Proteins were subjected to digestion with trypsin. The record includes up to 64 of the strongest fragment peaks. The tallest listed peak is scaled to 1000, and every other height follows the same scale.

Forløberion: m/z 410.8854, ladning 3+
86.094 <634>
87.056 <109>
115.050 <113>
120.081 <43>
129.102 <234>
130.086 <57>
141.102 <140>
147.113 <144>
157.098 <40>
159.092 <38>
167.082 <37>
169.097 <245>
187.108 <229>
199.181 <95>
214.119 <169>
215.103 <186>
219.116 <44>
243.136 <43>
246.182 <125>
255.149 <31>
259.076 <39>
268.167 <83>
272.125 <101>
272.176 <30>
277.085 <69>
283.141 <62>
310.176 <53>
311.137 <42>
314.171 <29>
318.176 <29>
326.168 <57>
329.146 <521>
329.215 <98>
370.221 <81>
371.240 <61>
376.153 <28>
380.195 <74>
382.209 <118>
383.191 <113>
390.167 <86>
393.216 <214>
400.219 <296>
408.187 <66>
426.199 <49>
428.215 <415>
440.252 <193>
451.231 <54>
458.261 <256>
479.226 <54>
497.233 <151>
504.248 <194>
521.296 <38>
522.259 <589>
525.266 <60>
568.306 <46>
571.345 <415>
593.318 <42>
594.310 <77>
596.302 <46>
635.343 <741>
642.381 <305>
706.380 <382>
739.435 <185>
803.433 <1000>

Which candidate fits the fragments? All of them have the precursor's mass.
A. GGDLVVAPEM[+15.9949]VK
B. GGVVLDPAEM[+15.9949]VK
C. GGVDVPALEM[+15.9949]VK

C, namely GGVDVPALEM[+15.9949]VK. Series b and y, matched ions: 5 for A, 6 for B and 14 for C.

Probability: 99%
Matched peaks:
| m/z | ion |
|---|---|
| 87.056 | a2 |
| 115.050 | b2 |
| 129.102 | y1-18 |
| 130.086 | y1-17 |
| 141.102 | int(PA-28) |
| 147.113 | y1 |
| 157.098 | int(GV) |
| 169.097 | int(PA) |
| 187.108 | int(VD-28) |
| 214.119 | b3 |
| 215.103 | int(VD) |
| 243.136 | int(LE) |
| 246.182 | y2 |
| 259.076 | int(EM[+15.9949]-18) |
| 268.167 | int(VPA) |
| 272.125 | int(GVD) |
| 277.085 | int(EM[+15.9949]) |
| 311.137 | b4-18 |
| 314.171 | int(VDV) |
| 318.176 | y5^2 |
| 329.146 | b4 |
| 376.153 | int(EM[+15.9949]V) |
| 383.191 | int(DVPA) |
| 390.167 | int(LEM[+15.9949]) |
| 393.216 | y3 |
| 400.219 | a5 |
| 428.215 | b5 |
| 458.261 | y4-64 |
| 504.248 | y4-18 |
| 522.259 | y4 |
| 525.266 | b6 |
| 568.306 | a7 |
| 571.345 | y5-64 |
| 596.302 | b7 |
| 635.343 | y5 |
| 642.381 | y6-64 |
| 706.380 | y6 |
| 739.435 | y7-64 |
| 803.433 | y7 |